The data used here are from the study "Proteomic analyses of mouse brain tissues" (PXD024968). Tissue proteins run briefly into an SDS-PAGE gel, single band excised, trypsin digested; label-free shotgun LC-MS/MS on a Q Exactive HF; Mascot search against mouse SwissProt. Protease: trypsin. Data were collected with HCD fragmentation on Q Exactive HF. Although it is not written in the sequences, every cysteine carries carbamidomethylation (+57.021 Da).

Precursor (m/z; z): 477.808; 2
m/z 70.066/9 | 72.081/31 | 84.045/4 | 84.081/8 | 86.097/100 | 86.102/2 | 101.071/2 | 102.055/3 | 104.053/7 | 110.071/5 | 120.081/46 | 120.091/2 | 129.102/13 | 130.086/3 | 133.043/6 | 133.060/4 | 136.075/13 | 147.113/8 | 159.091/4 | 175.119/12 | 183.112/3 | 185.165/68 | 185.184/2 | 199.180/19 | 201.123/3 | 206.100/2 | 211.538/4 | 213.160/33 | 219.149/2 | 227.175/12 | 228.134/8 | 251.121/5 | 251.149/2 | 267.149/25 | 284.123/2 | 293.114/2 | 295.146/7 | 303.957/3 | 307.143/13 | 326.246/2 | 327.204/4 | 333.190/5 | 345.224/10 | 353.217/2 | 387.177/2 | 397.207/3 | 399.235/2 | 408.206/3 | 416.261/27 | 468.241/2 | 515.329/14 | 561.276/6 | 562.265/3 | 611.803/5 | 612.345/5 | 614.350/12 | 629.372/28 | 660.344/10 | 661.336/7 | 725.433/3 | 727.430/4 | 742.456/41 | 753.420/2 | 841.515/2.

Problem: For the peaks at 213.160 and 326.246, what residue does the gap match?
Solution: Observed difference: 113.086. Matching residue: leucine or isoleucine (L/I). Residue mass: 113.084.

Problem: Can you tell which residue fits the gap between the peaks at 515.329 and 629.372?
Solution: A difference of 114.043 is observed; it matches asparagine (N), residue mass 114.043.

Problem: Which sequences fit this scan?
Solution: LVLNVAGLR
Est. probability: 0.99

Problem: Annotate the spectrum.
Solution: 72.081 (imm(V)) | 86.097 (imm(L/I)) | 175.119 (y1) | 185.165 (a2) | 213.160 (b2) | 228.134 (int LN) | 326.246 (b3) | 327.204 (int VLN) | 345.224 (y3) | 399.235 (y4-NH3) | 416.261 (y4) | 515.329 (y5) | 612.345 (y6-NH3) | 629.372 (y6) | 725.433 (y7-NH3) | 742.456 (y7)

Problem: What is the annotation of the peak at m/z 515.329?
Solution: At m/z 515.329 the ion is y5, which denotes the last 5 residues (VAGLR), charge 1+.